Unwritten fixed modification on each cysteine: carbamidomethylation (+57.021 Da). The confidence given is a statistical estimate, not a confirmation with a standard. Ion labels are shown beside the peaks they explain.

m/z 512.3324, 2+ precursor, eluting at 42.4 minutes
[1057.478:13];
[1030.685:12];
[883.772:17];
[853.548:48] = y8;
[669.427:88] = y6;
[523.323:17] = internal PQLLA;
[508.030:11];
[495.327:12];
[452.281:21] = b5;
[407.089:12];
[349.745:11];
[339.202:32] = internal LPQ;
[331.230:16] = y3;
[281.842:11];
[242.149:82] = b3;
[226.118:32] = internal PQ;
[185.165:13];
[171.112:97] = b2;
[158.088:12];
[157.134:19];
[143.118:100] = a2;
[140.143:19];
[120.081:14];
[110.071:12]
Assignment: AVALPQLLAK, probability 99%
Modifications: none; Molecular formula: C48H86N12O12; Theoretical neutral mass: 1022.6488 Da; Intensity explained: 74%; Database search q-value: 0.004; Protein: Cohesin subunit SA-2 (STAG2, Q8N3U4); Protein positions: 568-577; Measured neutral mass: 1022.650 Da; Specificity: one end was not made by the enzyme

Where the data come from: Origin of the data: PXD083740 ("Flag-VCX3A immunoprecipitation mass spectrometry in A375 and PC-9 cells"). The specimen is from Homo sapiens. Conditions of this sample: material: nuclear extract; genotype: doxycycline-inducible 3xFlag-VCX3A; extract: anti-Flag immunoprecipitate. The peptides come from proteins digested with trypsin. MS/MS on Q Exactive HF, fragmentation by HCD.